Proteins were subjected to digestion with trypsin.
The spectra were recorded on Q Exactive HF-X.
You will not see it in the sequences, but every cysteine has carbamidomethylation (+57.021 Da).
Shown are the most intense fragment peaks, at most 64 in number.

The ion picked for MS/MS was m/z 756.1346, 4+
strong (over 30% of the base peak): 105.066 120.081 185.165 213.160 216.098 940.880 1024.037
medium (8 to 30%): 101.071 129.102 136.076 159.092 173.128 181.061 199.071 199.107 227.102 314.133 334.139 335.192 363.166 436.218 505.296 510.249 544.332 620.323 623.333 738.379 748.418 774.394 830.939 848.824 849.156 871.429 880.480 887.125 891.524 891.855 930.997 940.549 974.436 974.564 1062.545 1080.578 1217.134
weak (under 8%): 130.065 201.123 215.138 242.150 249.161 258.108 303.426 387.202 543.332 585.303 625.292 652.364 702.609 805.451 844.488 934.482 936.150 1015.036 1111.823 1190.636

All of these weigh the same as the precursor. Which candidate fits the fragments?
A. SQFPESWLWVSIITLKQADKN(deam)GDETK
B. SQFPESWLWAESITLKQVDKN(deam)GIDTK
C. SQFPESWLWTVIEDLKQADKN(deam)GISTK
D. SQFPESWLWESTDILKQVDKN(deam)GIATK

Which one? C, SQFPESWLWTVIEDLKQADKN(deam)GISTK.

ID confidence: high
Labelled peaks: 101.071 [immonium Q], 120.081 [immonium F], 129.102 [y1-H2O], 159.092 [y3-H2O++], 173.128 [internal TV-CO], 185.165 [internal VI-CO], 199.071 [b2-NH3], 199.107 [internal PE-CO], 201.123 [internal TV], 213.160 [internal VI], 216.098 [b2], 227.102 [internal PE], 314.133 [internal PES], 335.192 [y3], 363.166 [b3], 387.202 [internal SWL], 505.296 [y5], 620.323 [y6], 652.364 [y12++], 748.418 [y7], 774.394 [y14++], 830.939 [y15++], 880.480 [y16++], 887.125 [y23+++], 930.997 [y17++], 934.482 [y9], 936.150 [y24+++], 1015.036 [y18-H2O++], 1024.037 [y18++], 1062.545 [y10], 1080.578 [y19++], 1190.636 [y11], 1217.134 [y21++]